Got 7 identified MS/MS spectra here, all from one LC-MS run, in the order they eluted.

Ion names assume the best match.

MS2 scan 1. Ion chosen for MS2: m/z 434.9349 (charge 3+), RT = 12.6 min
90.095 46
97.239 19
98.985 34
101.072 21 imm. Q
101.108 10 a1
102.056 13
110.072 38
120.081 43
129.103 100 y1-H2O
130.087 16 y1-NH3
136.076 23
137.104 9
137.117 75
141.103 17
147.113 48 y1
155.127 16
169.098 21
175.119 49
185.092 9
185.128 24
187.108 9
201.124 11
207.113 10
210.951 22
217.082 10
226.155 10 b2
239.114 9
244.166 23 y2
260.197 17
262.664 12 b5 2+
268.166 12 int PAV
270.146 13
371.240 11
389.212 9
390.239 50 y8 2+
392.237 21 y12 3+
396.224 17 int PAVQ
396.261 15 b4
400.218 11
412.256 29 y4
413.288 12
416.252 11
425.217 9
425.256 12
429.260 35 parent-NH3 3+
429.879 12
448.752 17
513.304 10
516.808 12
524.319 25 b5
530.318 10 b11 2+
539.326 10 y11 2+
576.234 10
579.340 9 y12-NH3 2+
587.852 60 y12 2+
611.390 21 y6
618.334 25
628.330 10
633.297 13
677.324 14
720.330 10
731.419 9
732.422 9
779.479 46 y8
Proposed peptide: KPAVQPAAKPAPK
Estimated confidence: 0.99
Explained intensity: 44%
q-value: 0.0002
Precursor neutral mass: 1301.783 Da

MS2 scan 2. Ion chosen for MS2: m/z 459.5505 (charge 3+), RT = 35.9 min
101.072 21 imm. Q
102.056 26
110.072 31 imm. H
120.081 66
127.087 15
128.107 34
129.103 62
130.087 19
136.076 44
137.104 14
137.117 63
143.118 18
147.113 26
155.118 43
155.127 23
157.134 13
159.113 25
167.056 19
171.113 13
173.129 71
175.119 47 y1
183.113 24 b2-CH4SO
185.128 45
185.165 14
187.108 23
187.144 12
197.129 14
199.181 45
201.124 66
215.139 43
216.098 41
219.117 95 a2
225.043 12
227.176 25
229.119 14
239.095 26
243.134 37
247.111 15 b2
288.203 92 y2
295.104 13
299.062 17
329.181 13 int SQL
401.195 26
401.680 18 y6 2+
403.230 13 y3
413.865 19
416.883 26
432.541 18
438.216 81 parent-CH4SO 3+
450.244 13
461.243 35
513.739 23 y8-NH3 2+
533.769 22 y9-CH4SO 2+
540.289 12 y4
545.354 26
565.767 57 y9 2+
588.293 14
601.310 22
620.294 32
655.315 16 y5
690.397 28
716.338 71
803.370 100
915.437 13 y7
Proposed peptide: M[+15.9949]VSQLM[+15.9949]DHDLR
Estimated confidence: 0.99
Explained intensity: 29%
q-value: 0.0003
Precursor neutral mass: 1375.630 Da

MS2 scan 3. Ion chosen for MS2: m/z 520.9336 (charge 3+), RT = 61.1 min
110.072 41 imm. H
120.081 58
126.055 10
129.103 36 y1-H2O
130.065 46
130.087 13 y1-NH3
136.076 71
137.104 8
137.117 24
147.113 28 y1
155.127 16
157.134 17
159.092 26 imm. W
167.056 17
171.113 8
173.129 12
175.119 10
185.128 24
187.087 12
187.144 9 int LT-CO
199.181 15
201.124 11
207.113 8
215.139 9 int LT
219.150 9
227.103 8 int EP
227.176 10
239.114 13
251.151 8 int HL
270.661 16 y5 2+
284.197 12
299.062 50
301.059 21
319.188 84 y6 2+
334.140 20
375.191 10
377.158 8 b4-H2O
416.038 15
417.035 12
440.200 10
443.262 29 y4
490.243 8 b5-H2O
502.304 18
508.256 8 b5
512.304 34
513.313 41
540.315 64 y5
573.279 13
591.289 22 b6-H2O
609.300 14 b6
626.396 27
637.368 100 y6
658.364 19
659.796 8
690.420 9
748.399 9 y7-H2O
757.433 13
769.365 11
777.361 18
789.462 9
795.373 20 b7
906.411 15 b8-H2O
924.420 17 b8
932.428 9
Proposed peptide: EGAHLTWEPPPAQK
Estimated confidence: 0.99
Explained intensity: 43%
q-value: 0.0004
Precursor neutral mass: 1559.779 Da

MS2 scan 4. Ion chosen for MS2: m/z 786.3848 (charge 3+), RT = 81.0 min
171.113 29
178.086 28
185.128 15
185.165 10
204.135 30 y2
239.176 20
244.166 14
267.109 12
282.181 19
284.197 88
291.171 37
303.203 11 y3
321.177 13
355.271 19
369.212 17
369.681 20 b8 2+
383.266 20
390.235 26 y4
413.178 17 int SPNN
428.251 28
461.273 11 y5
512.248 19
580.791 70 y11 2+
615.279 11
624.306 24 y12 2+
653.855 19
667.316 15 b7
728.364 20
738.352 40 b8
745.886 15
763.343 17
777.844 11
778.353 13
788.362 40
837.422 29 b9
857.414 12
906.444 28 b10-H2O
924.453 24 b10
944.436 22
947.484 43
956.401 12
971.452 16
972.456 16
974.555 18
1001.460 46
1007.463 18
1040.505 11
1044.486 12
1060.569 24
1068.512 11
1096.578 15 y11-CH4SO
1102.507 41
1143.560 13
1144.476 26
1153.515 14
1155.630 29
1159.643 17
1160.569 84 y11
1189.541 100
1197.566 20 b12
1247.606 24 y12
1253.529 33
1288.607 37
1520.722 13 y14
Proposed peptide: GHSTAVNAVSWSPNNNM[+15.9949]LASVGK
Estimated confidence: 0.90
Explained intensity: 31%
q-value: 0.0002
Precursor neutral mass: 2356.133 Da

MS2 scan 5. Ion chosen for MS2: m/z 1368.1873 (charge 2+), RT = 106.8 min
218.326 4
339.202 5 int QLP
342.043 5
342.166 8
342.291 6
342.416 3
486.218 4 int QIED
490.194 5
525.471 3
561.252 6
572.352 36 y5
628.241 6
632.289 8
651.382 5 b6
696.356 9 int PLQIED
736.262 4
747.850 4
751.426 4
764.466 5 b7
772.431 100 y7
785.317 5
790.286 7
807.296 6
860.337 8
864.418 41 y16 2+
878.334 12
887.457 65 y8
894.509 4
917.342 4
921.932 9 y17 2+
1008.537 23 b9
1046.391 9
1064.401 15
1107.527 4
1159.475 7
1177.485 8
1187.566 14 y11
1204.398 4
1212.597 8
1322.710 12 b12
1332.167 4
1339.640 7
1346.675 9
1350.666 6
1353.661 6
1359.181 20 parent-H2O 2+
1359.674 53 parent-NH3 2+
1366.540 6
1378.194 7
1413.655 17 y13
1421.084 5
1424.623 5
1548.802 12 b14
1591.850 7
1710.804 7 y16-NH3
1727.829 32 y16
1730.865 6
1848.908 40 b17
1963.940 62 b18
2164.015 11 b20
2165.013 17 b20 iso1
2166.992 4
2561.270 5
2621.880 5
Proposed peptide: AQLPLQIEDASRPENADDAEGLNIR
Estimated confidence: 0.90
Explained intensity: 71%
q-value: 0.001
Precursor neutral mass: 2734.360 Da

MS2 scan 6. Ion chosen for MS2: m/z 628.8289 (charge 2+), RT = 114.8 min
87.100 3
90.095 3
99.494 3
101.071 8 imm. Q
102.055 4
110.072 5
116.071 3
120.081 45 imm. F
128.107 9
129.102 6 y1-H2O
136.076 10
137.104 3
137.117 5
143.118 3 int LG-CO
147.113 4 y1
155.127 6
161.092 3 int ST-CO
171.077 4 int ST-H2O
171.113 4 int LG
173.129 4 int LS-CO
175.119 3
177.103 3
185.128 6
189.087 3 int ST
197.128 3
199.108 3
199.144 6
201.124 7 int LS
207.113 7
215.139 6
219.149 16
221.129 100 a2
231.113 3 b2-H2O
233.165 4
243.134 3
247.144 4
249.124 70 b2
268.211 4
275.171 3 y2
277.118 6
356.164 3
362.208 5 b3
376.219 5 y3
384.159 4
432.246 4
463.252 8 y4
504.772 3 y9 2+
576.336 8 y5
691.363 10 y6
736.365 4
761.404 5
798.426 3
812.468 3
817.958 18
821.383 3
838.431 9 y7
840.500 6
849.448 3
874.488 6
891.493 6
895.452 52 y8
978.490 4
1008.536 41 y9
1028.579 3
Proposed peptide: TFLGFDLSTQK
Estimated confidence: 0.99
Explained intensity: 67%
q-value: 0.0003
Precursor neutral mass: 1255.643 Da

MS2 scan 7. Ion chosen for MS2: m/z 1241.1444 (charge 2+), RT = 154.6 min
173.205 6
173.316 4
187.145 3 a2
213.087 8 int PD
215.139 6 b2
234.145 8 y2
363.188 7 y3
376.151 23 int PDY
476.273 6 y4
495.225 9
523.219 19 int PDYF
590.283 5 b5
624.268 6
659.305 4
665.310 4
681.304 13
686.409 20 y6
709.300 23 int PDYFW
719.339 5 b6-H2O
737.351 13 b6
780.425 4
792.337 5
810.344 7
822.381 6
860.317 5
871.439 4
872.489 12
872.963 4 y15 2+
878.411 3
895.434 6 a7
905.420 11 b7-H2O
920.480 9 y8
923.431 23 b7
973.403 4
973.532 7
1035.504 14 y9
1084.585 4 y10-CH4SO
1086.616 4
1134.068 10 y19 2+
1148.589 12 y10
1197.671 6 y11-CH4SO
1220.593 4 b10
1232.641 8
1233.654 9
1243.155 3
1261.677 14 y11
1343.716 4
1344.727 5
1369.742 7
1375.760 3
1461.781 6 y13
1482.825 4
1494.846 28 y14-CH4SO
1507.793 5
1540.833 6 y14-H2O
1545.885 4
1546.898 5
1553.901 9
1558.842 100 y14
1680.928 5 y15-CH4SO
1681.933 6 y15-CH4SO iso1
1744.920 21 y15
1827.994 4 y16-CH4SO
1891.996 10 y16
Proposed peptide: ITPDYFWPSLLIDSM[+15.9949]PLLESK
Estimated confidence: 0.99
Explained intensity: 72%
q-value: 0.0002
Precursor neutral mass: 2480.274 Da

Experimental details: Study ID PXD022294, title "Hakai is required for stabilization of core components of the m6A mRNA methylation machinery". Organism of origin: Drosophila melanogaster. The sample: strain: S2R+; material: cells; silac mix: Hakai knockdown (heavy) vs lacZ control knockdown (light), forward. Proteins were cut into peptides with trypsin. The instrument was Q Exactive Plus, and the fragmentation method was HCD.